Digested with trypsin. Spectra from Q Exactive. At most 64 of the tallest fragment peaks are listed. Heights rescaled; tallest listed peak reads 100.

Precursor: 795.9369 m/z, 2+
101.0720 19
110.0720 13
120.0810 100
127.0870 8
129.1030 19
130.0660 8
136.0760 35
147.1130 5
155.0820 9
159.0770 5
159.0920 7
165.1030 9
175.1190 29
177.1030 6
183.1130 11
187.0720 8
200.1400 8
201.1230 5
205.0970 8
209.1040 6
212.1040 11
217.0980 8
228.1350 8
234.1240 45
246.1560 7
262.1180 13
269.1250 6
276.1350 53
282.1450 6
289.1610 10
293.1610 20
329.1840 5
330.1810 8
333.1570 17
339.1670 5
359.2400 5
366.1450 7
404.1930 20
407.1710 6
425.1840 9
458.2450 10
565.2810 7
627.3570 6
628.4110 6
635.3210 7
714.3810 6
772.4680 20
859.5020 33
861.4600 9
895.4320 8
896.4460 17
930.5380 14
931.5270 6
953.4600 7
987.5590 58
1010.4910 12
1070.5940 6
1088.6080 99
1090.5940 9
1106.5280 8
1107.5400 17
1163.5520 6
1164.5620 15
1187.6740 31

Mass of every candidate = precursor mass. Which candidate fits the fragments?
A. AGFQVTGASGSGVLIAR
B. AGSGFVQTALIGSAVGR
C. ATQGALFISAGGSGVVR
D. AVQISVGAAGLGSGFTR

AGFQVTGASGSGVLIAR, option A.

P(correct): 0.99
Peaks accounted for:
mz,ion
120.0810,F immonium
1088.6080,y12
987.5590,y11
276.1350,b3
859.5020,y9
1187.6740,y13
175.1190,y1
404.1930,b4
772.4680,y8
101.0720,a2
333.1570,internal GFQ
930.5380,y10
183.1130,internal VT-H2O
228.1350,internal QV
200.1400,internal QV-CO
205.0970,internal GF
246.1560,y2
628.4110,y6
177.1030,internal GF-CO
1070.5940,y12-H2O
359.2400,y3
201.1230,internal VT
159.0770,internal TG
329.1840,internal QVT